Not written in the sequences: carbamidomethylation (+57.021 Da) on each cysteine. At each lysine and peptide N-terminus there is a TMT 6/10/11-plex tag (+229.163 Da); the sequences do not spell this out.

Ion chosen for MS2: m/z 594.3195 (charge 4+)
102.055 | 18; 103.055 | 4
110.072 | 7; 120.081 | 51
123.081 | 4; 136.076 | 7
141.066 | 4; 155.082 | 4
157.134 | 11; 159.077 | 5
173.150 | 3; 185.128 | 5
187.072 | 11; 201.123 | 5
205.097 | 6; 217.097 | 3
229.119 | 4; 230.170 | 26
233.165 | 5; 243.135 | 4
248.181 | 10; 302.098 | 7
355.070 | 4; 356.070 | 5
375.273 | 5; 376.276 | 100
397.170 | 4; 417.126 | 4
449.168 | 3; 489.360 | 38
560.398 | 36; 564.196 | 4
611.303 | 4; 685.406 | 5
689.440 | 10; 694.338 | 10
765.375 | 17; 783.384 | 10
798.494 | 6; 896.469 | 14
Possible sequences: {"S[Phospho]TITALLFGEDDLEALK": 0.65, "ST[Phospho]ITALLFGEDDLEALK": 0.30}
Too few site-determining ions to place the modification firmly.
Organism: Homo sapiens; Neutral mass: 2373.249 Da
Fragment ions for the leading candidate:
  376.276 y1
  120.081 imm(F)
  489.360 y2
  560.398 y3
  230.170 whole tag
  102.055 imm(E)
  765.375 b5-H2O
  896.469 b6
  157.134 int AL-CO
  187.072 int GE
  783.384 b5
  694.338 b4-H2O
  689.440 y4
  302.098 int GED
  205.097 int FG
  798.494 b6-H3PO4
  201.123 int DL-CO
  159.077 int GE-CO
  185.128 int AL
  685.406 b5-H3PO4
  417.126 int GEDD
  243.135 int LE
  229.119 int DL
  397.170 b1
  611.303 b3
  449.168 int FGED

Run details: Species sampled: Homo sapiens. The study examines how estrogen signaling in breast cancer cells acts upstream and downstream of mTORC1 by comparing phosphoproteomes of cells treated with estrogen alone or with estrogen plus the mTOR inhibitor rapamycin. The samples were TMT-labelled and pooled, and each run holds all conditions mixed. Conditions of this sample: strain: MCF-7; material: cells; mixed conditions: estrogen; estrogen plus rapamycin. Acquisition was done on Q Exactive.